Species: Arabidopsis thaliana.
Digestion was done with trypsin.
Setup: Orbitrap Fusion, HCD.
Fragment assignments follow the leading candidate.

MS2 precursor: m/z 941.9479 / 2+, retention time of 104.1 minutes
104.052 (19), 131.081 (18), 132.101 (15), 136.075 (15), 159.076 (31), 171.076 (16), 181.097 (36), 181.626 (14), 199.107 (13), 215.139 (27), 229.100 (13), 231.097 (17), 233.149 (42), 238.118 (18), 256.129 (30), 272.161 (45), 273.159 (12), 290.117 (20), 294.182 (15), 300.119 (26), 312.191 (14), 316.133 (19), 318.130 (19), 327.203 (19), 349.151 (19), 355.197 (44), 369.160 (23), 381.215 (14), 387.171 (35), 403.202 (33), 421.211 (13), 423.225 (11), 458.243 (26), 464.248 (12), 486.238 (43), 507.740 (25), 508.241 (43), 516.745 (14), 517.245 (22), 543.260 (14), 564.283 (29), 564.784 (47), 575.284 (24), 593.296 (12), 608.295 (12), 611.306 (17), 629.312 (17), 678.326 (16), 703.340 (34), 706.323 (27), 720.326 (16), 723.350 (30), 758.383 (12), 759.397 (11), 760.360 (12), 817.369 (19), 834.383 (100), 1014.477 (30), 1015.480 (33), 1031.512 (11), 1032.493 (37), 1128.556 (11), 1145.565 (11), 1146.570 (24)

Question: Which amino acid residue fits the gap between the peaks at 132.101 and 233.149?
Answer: The gap amounts to 101.048; the matching residue is threonine (T) at residue mass 101.048.

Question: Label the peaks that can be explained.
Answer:
y1 +L	132.101
y2 +T	233.149
y4 +MG	421.211
b2 +MP	229.100
b3 +S	316.133
b4 +A	387.171
b5 +V	486.238
b6 +G	543.260
b7 +Y	706.323
b8 +Q	834.383
b11 +PTL	1145.565
y2-H2O	215.139
y3-H2O	272.161
y4-H2O	403.202
y7-H2O	720.326
y10-H2O	1031.512
b4-H2O	369.160
b10-H2O	1014.477
a5	458.243
a7	678.326
int(SA-CO)	131.081
int(SA)	159.076
int(PT-H2O)	181.097
int(PT)	199.107
int(TE)	231.097
int(PSA-H2O)	238.118
int(PSA)	256.129
int(MGT)	290.117
int(PTL-H2O)	294.182
int(STE-H2O)	300.119
int(PTL)	312.191
int(STE)	318.130
int(GYQ)	349.151
int(PSAV)	355.197
int(PSAVGY)	575.284
int(PTLSTE)	629.312
Imm-M	104.052
Imm-Y	136.075
b10-H2O 13C	1015.480

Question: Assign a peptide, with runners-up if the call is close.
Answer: MPSAVGYQPTLSTEMGTL (confident, 99%)

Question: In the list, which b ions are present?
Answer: b2, b3, b4, b5, b6, b7, b8 and b11.